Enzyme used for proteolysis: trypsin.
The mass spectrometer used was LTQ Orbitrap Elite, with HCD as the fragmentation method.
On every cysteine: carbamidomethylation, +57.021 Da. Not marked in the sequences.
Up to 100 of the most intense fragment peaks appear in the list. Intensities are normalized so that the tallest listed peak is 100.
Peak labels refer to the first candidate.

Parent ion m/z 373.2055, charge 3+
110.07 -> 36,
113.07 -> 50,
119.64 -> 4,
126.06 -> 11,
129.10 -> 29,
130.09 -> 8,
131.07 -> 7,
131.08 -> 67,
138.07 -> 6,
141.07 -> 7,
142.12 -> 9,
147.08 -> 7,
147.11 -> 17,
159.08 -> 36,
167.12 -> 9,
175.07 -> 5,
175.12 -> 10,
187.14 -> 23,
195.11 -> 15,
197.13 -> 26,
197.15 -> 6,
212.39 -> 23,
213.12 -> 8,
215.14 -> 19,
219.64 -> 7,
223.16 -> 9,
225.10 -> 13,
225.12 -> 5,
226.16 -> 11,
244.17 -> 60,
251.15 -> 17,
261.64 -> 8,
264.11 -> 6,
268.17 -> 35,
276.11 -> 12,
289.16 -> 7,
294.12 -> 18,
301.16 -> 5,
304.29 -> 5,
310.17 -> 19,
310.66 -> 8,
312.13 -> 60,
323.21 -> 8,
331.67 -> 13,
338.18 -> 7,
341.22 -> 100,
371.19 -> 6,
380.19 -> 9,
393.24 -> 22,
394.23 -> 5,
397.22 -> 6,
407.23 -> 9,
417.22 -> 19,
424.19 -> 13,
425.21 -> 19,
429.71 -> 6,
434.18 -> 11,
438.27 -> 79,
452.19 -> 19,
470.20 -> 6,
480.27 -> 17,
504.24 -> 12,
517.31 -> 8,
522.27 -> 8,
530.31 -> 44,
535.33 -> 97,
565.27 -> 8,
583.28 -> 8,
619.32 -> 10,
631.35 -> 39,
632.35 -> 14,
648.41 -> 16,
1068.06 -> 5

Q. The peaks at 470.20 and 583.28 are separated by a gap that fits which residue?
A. Measured gap 113.08 versus residue mass 113.08: a match to leucine or isoleucine (L/I).

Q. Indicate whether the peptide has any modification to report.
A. No, nothing to report.

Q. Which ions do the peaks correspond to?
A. y1 147.11, y2 244.17, y3 341.22, y4 438.27, y4²⁺ 219.64, y5 535.33, y5²⁺ 268.17, y6 648.41, y7²⁺ 393.24, y9²⁺ 480.27, b2 159.08, b5 470.20, b6 583.28, y1-H2O 129.10, y1-NH3 130.09, y2-H2O 226.16, y3-H2O 323.21, b2-H2O 141.07, b5-H2O 452.19, b6-H2O 565.27, b7-H2O²⁺ 331.67, b8-H2O²⁺ 380.19, a2 131.08, internal SS-CO 147.08, internal PP-CO 167.12, internal SS 175.07, internal PP 195.11, internal HL-CO 223.16, internal SH 225.10, internal HL 251.15, internal SSH-H2O 294.12, internal SSH 312.13, internal SSHL 425.21, Imm-H 110.07

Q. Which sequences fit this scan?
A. GTSSHLPPPPK (99%)

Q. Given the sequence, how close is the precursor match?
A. Calc. m/z 373.2049, error +1.7 ppm.

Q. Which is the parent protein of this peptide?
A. Protein PRRC2C (PRRC2C, Q9Y520), residues 401 to 411.

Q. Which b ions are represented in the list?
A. b2, b5 and b6.